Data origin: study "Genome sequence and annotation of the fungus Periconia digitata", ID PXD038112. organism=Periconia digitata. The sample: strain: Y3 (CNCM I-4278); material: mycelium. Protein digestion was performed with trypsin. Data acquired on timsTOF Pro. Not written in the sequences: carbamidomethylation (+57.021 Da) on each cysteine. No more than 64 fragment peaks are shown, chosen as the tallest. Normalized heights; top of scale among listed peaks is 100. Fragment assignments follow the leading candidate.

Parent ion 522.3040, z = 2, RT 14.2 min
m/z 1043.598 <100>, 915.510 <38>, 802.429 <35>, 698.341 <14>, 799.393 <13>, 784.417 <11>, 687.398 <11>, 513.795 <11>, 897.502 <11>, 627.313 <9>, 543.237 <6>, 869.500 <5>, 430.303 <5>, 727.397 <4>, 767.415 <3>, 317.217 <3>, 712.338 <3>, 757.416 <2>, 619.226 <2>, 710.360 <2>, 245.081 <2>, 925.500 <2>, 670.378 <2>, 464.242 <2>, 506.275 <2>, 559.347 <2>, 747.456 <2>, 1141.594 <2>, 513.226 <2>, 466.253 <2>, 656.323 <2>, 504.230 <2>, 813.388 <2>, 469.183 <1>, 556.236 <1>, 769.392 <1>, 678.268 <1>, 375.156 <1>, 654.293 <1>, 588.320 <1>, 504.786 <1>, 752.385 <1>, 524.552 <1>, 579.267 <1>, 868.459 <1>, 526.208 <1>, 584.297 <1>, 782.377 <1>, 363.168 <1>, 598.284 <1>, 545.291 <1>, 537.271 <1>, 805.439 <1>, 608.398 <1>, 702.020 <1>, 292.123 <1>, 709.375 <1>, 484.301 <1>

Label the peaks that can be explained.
[(317.217, "y3 +GIK"), (430.303, "y4 +L"), (559.347, "y5 +E"), (687.398, "y6 +Q"), (802.429, "y7 +D"), (915.510, "y8 +L"), (727.397, "b6"), (784.417, "b7 +G"), (897.502, "b8 +I"), (670.378, "y6-NH3"), (513.795, "precursor-NH3^2")]

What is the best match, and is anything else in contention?
KLDQELGIK
Conf.: 99%

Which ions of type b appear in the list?
b6, b7 and b8.